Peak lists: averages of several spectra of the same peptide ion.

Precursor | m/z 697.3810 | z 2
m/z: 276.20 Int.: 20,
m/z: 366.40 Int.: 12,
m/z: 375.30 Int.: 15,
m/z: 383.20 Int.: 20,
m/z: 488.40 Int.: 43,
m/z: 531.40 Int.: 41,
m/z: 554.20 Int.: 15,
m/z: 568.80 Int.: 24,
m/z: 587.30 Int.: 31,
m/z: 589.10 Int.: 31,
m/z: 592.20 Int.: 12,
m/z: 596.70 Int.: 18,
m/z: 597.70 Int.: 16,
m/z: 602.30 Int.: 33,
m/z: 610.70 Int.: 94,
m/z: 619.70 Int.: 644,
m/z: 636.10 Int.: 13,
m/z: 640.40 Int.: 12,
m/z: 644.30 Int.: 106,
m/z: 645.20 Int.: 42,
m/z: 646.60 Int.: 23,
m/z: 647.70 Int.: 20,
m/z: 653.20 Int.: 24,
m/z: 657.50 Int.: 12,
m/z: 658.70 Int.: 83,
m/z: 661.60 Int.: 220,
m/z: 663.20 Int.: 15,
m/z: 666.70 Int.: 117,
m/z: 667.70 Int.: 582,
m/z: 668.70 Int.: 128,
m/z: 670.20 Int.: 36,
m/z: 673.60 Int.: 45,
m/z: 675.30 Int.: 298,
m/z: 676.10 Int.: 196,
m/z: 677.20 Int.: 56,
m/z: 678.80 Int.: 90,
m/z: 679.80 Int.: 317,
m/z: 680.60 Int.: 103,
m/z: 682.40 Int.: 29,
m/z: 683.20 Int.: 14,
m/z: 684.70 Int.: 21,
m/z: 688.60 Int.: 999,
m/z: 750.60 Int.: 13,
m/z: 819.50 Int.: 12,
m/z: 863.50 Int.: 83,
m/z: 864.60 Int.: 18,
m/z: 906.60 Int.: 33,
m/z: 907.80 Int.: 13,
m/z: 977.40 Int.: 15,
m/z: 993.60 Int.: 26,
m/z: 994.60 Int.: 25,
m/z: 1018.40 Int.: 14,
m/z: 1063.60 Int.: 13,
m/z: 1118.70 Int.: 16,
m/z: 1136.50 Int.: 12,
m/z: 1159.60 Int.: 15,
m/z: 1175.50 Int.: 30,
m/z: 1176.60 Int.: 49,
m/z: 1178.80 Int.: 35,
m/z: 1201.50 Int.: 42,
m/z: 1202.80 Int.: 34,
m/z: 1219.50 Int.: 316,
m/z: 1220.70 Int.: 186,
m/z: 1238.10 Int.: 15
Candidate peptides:
#1 TRTEVFEISRR (almost certain, 99%)
PTMs: none
Chemical formula: C59H100N20O19
Matched intensity: 34%
Cleavages seen: 5 of 10
What each peak is: b4 = 488.40, y4 = 531.40, y9^2 = 568.80, b5 = 587.30, b10^2 = 610.70, p-18^2 = 688.60, b7 = 863.50, b7+i = 864.60, y7 = 906.60, b10-18 = 1201.50, b10-17 = 1202.80, b10 = 1219.50, b10+i = 1220.70

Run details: Organism of origin: Homo sapiens. MS/MS fragmentation: CID. Fragment m/z values are accurate only to about 0.5.